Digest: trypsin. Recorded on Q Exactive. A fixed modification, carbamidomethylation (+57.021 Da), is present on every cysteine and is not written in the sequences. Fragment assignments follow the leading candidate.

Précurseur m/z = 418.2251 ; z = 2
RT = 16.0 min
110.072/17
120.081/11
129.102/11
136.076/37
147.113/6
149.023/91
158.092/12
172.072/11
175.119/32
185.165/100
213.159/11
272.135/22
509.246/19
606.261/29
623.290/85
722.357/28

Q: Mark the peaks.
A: y1 +R at 175.119 | y4 +GYN at 509.246 | y5 +N at 623.290 | y6 +V at 722.357 | b2 +IV at 213.159 | y1-NH3 at 158.092 | y2-NH3 at 272.135 | y5-NH3 at 606.261 | a2 at 185.165 | internal NG at 172.072 | imm Y at 136.076

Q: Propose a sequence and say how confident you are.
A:
1. IVNGYNR (near certain, 99%)

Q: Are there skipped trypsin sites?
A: None were missed.